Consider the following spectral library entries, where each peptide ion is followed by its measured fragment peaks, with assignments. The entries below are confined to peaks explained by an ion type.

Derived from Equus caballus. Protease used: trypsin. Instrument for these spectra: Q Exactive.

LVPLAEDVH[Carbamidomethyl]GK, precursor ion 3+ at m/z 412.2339
102.06|12[immonium E]  110.07|87[immonium H]  129.10|52[y1-H2O]  130.09|20[y1-NH3]  147.11|22[y1]  185.17|100[a2]
204.14|12[y2]  213.16|16[b2]  249.15|9[y4++]  282.18|8[internal-PLA]  316.12|6[internal-AED]  341.52|10[y9+++]
362.18|6[y6-H2O++]  398.22|47[y3]  406.70|10[y7++]  497.29|17[y4]  612.31|14[y5]  723.34|9[y6-H2O]
741.36|20[y6]  812.39|59[y7]  925.48|25[y8]
Conf.: 90%

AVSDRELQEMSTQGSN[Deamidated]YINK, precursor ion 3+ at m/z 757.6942
101.07|32[immonium Q]  102.06|15[immonium E]  104.05|41[immonium M]  129.10|46[y1-H2O]  130.09|13[y1-NH3]  136.08|22[immonium Y]
143.12|100[a2]  147.11|23[y1]  171.11|37[b2]  230.11|14[internal-TQ]  243.15|9[y2-H2O]  244.13|19[y2-NH3]
258.11|10[internal-QE]  261.16|80[y2]  374.24|34[y3]  514.76|15[b9++]  537.31|47[y4]  652.33|15[y5]
658.32|11[b6]  739.37|11[y6]  743.41|11[a7]  771.40|19[b7]  796.39|35[y7]  899.46|26[b8]
907.42|14[y8-NH3]  1000.51|18[a9]  1025.49|12[y9]  1028.50|71[b9]  1112.53|13[y10]  1131.55|9[a10]
1159.55|20[b10]  1246.58|9[b11]
Conf.: 99%

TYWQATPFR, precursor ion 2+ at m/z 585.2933
101.07|14[immonium Q]  112.09|5[immonium R-NH3]  120.08|24[immonium F]  136.08|48[immonium Y]  155.08|6[internal-AT-H2O]  158.09|5[y1-NH3]
159.09|100[immonium W]  173.09|3[internal-AT]  175.12|25[y1]  217.13|8[internal-PF-CO]  237.12|80[a2]  245.13|8[internal-PF]
265.12|11[b2]  315.15|10[internal-WQ]  402.21|16[y3-NH3]  419.24|12[y3]  520.29|15[y4]  591.33|40[y5]
702.36|19[y6-NH3]  719.38|33[y6]  905.47|30[y7]
Conf.: 99%